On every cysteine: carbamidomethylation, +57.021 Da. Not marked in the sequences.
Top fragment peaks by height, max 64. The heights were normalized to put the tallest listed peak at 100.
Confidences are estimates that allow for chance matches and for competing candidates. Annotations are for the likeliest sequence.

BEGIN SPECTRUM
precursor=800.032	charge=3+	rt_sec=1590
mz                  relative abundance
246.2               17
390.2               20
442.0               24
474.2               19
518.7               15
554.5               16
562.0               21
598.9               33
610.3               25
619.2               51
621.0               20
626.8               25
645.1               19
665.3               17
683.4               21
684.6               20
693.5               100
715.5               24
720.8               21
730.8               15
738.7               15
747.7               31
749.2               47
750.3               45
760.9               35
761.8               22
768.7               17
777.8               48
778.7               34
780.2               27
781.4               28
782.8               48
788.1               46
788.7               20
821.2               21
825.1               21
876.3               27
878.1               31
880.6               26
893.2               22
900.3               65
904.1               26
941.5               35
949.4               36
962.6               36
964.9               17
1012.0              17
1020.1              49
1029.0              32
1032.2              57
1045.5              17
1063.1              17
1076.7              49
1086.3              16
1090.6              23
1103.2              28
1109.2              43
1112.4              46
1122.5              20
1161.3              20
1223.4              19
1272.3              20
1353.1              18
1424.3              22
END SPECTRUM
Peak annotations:
  474.2 y4
  621.0 y5 +M(ox)
  749.2 y6 +Q
  878.1 y7 +E
  949.4 y8 +A
  1109.2 y9 +C
  619.2 y10++ +Q
  683.4 y11++ +E
  747.7 y12++ +Q
  900.3 y15++ +GFT
  964.9 y16++ +E
  1029.0 y17++ +Q
  1086.3 y18++ +D
  598.9 b5
  904.1 b8 +GFT
  1032.2 b9 +Q
  1161.3 b10 +E
  645.1 b11++ +Q
  760.9 b13++ +CA
  825.1 b14++ +E
  962.6 b16++ +QM(ox)
  1020.1 b17++ +D
  1076.7 b18++ +I
  1112.4 b19++ +A
  738.7 y12-H2O++
  442.0 a4
Rank 1: LIDQEGFTQEQCAEQM(ox)DIAR
Assignment confidence: very strong
Close rivals: none
Calculated monoisotopic mass: 2397.0577 Da; Share of listed intensity explained: 46%; Bonds covered: 16 of 19; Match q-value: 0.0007; From protein: UPF0251 protein C8U37_10850 (C8U37_10850, A0A2T5IL03); Species: Trichococcus patagoniensis; Precursor neutral mass: 2397.074 Da

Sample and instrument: Taxon: Trichococcus patagoniensis. Cells lysed by French press; 40 µg protein run briefly on SDS gel, Coomassie stained, reduced and carbamidomethylated, cut into 4 slices, in-gel trypsin digestion; nanoLC–LTQ-Orbitrap XL MS/MS. Conditions of this sample: strain: DSM 18806T; material: cells; treatment: growth at 0 °C; extract: French press lysate, in-gel tryptic digest; fraction: gel slice d. The enzyme used for digestion was trypsin. Fragment ions were generated by CID. Low-resolution MS/MS; allow 0.5 m/z on fragment masses.